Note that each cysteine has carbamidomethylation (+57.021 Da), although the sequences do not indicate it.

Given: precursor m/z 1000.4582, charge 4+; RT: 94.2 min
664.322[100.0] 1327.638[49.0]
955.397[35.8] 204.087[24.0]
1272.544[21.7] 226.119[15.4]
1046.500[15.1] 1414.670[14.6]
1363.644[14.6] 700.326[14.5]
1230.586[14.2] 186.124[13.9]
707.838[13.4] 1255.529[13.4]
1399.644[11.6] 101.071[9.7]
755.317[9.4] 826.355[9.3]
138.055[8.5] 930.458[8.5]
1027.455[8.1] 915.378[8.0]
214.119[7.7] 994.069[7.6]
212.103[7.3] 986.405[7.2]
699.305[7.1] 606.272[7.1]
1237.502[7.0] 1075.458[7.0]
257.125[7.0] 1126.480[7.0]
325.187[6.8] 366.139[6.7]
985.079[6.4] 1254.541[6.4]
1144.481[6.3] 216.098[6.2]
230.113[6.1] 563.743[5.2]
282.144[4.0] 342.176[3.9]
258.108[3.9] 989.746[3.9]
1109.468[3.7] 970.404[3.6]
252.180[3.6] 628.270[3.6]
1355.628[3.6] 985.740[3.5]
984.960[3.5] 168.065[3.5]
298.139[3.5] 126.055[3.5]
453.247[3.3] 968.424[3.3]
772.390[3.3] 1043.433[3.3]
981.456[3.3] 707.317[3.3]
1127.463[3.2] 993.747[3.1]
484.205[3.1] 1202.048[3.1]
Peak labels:
ion	m/z
y5	606.27
y6 +T	707.32
y9 +PEL	1046.50
y11 +PS	1230.59
y12 +P	1327.64
y12^2	664.32
y13 +S	1414.67
y13^2	707.84
y25^2	1363.64
b2 +NV	214.12
b3 +Q	342.18
b6 +QDN	699.31
b8 +SE	915.38
b10 +AG	1043.43
b11 +T	1144.48
b12 +Q	1272.54
y18-H2O^2	984.96
b11-H2O	1126.48
b11-NH3	1127.46
b12-H2O	1254.54
a2	186.12
internal TQ-H2O	212.10
internal SQ	216.10
internal QP	226.12
internal TQ	230.11
internal QQ	257.13
internal EAG	258.11
internal SPP	282.14
internal PQV	325.19
internal QPQV	453.25
immonium Q	101.07
Best match: NVQQDNSEAGTQPQVQTDAQQTSQSPPSPELTSEENK with an M+1 precursor, probability 80%; or something unlisted, probability 20%

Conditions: Organism(s): Homo sapiens. Conditions of this sample: material: cells; strain: 143B.TK- and its rho0 derivative (mixed); method: SILAC labelling, Q Exactive; silac mix: rho0 cells versus parental 143B.TK- cells. Protease: trypsin. For these spectra the fragmentation method was HCD.